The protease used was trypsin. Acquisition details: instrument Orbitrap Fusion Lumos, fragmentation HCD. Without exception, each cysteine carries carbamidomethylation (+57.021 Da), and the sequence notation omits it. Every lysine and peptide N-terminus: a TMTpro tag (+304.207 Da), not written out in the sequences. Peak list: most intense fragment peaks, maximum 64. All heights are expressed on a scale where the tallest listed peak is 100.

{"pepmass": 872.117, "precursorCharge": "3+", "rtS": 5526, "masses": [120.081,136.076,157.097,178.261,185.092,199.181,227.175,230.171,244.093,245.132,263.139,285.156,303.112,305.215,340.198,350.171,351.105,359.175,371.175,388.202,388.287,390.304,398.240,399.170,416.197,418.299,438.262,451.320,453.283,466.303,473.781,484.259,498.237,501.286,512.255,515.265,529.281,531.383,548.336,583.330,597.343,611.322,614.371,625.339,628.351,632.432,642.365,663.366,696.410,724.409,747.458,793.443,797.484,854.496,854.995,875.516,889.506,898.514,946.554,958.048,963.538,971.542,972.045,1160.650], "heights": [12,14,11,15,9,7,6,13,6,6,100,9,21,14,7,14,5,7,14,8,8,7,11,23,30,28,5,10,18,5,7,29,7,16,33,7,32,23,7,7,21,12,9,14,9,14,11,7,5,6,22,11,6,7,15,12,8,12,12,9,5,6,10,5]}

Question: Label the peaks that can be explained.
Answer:
| m/z | ion |
|---|---|
| 263.139 | y2 |
| 350.171 | y3 |
| 418.299 | b1 |
| 531.383 | b2 |
| 632.432 | b3 |
| 747.458 | b4 |
| 875.516 | b5 |
| 946.554 | b6 |
| 1160.650 | b8 |
| 854.496 | b10++ |
| 971.542 | b12++ |
| 390.304 | a1 |
| 663.366 | internal DKD |
| 120.081 | immonium F |
| 136.076 | immonium Y |
| 305.215 | whole tag |
| 972.045 | b12++ isotope |

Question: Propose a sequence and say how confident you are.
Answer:
1) LLTDQAVDKDSFYCSPF: 99%

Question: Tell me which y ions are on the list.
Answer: y2 and y3.